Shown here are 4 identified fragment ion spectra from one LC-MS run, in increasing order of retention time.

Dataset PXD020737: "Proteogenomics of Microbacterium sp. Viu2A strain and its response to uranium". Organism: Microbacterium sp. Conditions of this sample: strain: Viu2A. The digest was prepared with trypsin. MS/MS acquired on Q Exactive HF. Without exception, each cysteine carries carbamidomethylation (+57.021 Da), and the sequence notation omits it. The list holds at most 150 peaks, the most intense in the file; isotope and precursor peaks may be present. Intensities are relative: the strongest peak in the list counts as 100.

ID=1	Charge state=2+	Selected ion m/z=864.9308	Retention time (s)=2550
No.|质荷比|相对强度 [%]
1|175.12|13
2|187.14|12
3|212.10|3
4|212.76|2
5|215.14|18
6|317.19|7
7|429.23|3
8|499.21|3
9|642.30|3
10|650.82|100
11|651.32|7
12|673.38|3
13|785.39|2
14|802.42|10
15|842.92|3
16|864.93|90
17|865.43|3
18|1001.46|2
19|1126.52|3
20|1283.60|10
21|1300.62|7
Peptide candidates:
1. TLVDPNATDEAREAAR (90%)
PTMs: none
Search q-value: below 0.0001
Order not fixed by the main ion series: T1-L2, V3-D4, P5-D9, A11-R12
Identified fragments: [(175.12, "y_1"), (317.19, "y_3"), (673.38, "y_6"), (802.42, "y_7"), (1300.62, "y_12"), (650.82, "y_12++"), (215.14, "b_2"), (429.23, "b_4"), (1283.60, "b_12"), (785.39, "y_7-NH3"), (1001.46, "y_9-NH3"), (642.30, "y_12-NH3++"), (187.14, "a_2"), (864.93, "p++"), (212.10, "internal-PN"), (499.21, "internal-PNATD"), (651.32, "y_12++ isotope"), (865.43, "p++ isotope")]

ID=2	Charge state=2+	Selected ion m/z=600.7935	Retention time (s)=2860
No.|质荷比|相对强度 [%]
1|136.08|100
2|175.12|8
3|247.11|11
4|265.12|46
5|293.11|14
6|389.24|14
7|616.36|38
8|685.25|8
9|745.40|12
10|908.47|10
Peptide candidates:
1. EYYEGAVIEK (90%)
PTMs: none
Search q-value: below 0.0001
Order not fixed by the main ion series: E1-Y2, G5-V7, I8-K10
Identified fragments: [(389.24, "y_3"), (616.36, "y_6"), (745.40, "y_7"), (908.47, "y_8"), (293.11, "b_2"), (265.12, "a_2"), (136.08, "Imm-Y")]

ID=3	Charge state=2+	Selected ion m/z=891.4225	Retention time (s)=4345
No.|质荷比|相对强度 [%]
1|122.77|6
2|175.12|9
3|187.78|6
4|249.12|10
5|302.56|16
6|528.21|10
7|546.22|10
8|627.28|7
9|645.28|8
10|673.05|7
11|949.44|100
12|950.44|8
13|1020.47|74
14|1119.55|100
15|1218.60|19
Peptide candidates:
1. EFADTVVAPQAYEADR (90%)
PTMs: none
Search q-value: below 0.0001
Order not fixed by the main ion series: E1-T5, P9-D15
Identified fragments: [(175.12, "y_1"), (949.44, "y_8"), (1020.47, "y_9"), (1119.55, "y_10"), (1218.60, "y_11"), (546.22, "b_5-H2O"), (645.28, "b_6-H2O"), (249.12, "a_2"), (950.44, "y_8 isotope")]

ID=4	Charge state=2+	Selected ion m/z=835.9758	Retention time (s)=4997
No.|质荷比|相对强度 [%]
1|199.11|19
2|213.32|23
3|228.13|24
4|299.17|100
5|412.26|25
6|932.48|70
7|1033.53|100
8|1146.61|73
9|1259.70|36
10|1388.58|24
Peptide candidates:
1. INAILITSGSVAEQVR (90%)
PTMs: none
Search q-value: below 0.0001
Order not fixed by the main ion series: I1-N2, S8-R16
Identified fragments: [(932.48, "y_9"), (1033.53, "y_10"), (1146.61, "y_11"), (1259.70, "y_12"), (228.13, "b_2"), (299.17, "b_3"), (412.26, "b_4")]